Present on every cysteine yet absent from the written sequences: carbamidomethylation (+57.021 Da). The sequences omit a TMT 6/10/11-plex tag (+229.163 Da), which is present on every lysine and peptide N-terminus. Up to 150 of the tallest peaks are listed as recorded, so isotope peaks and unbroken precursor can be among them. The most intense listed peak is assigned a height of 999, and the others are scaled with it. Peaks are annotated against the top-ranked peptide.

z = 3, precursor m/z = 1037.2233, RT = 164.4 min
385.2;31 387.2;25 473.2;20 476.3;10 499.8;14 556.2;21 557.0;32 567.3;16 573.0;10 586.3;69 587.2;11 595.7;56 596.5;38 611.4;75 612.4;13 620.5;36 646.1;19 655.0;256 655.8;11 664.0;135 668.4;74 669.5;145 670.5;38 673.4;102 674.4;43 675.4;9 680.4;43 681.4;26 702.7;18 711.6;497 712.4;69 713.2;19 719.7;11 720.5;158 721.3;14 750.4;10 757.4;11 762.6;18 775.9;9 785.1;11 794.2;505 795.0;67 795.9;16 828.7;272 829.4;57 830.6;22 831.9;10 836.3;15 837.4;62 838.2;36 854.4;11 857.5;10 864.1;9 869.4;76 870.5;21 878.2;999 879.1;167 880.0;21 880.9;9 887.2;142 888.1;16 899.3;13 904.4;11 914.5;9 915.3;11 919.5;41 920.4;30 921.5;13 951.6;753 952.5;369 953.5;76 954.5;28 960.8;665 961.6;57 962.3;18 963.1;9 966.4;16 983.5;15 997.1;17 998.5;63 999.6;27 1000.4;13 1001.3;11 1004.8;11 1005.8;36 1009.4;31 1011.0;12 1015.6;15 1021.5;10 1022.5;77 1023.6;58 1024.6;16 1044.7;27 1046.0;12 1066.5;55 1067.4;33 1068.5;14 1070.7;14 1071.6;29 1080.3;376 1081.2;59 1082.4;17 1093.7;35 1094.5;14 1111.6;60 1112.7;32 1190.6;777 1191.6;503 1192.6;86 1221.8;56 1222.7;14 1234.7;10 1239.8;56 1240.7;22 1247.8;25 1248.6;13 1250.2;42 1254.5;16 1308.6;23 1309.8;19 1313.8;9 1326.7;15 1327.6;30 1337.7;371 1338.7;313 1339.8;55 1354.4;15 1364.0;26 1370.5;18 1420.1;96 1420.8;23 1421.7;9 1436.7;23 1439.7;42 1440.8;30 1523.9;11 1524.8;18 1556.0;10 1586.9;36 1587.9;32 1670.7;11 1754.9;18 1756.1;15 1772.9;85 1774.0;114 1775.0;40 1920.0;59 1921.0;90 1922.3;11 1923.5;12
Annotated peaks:
y3 385.2
b3 473.2
b4 586.3
b4 isotope 587.2
y5 611.4
y5 isotope 612.4
b11-18^2 655.0
b11^2 664.0
y6 668.4
y12^2 669.5
b5 673.4
b5 isotope 674.4
b12^2 720.5
b13^2 794.2
b14-18^2 828.7
b7 869.4
b7 isotope 870.5
b15-18^2 878.2
b15^2 887.2
y8 951.6
y8 isotope 952.5
b16^2 960.8
b8 998.5
b8 isotope 999.6
y9 1022.5
y9 isotope 1023.6
b18^2 1044.7
b19^2 1080.3
b9 1111.6
b9 isotope 1112.7
y11 1190.6
y11 isotope 1191.6
b10 1239.8
b10 isotope 1240.7
b22^2 1250.2
b11-18 1308.6
y12 1337.7
y12 isotope 1338.7
b25^2 1420.1
y13 1436.7
b12 1439.7
b12 isotope 1440.8
b13 1586.9
b13 isotope 1587.9
b15 1772.9
b15 isotope 1774.0
b16 1920.0
Candidate: DGALSPVELQSLFSVFPAAPWGPELPR
Estimated confidence: very high, 99%
Alternatives: nothing close
Matched intensity: 73%
Protein match: Mitochondrial Rho GTPase 2 (RHOT2, Q8IXI1)
Position in protein: 321-347
Precursor neutral mass: 3108.648 Da
Order not fixed by the main ion series: D1-A3, P6-V7, P17-A18, P20-W21, P23-E24, P26-R27

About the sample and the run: Origin (species): Homo sapiens. Experimental condition: fraction: 2. Digestion enzyme: trypsin. Instrument: Orbitrap Fusion Lumos (fragmentation by CID). Fragment tolerance: 0.5 m/z.